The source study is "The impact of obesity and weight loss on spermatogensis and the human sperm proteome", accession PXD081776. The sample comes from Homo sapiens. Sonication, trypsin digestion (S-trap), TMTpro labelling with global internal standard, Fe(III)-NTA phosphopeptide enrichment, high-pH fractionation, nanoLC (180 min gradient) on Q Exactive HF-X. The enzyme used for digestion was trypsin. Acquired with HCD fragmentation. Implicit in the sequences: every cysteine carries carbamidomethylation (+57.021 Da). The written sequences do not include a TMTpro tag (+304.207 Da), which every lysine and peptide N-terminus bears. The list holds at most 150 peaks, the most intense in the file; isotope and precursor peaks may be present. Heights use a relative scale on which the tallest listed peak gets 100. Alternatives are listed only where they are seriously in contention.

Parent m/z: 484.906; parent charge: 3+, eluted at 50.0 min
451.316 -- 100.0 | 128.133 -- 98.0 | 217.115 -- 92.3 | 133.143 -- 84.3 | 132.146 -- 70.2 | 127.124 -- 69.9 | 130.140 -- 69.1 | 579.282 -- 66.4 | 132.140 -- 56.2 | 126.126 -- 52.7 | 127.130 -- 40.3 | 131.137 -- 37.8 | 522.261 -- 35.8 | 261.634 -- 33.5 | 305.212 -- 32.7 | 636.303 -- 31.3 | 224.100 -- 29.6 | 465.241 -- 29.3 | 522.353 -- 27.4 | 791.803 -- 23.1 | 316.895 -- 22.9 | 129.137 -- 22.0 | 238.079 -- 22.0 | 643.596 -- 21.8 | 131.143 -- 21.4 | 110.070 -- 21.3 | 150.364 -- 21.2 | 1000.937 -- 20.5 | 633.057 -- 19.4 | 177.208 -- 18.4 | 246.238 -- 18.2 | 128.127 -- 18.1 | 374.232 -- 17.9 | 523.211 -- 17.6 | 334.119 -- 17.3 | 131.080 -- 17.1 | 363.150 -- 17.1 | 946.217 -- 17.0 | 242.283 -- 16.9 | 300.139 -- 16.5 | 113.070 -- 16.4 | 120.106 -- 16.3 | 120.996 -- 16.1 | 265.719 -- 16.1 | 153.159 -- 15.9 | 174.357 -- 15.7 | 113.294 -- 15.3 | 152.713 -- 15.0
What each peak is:
126.126 → reporter ion
127.124 → reporter ion
127.130 → reporter ion
128.127 → reporter ion
128.133 → reporter ion
129.137 → reporter ion
130.140 → reporter ion
131.137 → reporter ion
131.143 → reporter ion
132.140 → reporter ion
132.146 → reporter ion
133.143 → reporter ion
305.212 → cleaved tag
451.316 → y1
465.241 → b1
522.261 → b2
522.353 → y2
579.282 → b3
636.303 → b4
Candidate sequences: {"CGGGQS(+79.97)AK": "very high"}
Modifications: phosphorylation on S6 | Chemical formula: C44[13C]14H100N13[15N]4O21PS | Explained intensity: 61% | Bond coverage: 6 of 7 | From protein: A-kinase anchor protein 4 (AKAP4, Q5JQC9) | Protein positions: 587-594 | Protein's organism: Homo sapiens | Precursor neutral mass: 1451.696 Da